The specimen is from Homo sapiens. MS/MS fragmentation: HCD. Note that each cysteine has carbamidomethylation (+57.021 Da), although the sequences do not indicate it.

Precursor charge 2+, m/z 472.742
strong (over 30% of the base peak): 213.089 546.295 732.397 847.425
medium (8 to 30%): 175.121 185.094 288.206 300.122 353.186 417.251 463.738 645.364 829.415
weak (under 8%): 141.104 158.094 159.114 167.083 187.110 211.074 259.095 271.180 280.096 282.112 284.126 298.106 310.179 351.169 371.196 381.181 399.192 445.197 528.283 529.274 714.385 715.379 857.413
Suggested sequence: PDSVEELR (0.99)
Modified residues: none
Elemental formula: C39H65N11O16
Neutral mass: 943.469 Da
Ion assignments: 175.121 y1, 288.206 y2, 417.251 y3, 546.295 y4, 645.364 y5, 732.397 y6, 847.425 y7, 213.089 b2, 300.122 b3, 399.192 b4, 158.094 y1-NH3, 271.180 y2-NH3, 528.283 y4-H2O, 714.385 y6-H2O, 829.415 y7-H2O, 282.112 b3-H2O, 381.181 b4-H2O, 185.094 a2, 371.196 a4, 463.738 parent-H2O(2+), 159.114 int SV-CO, 187.110 int SV, 259.095 int EE, 445.197 int SVEE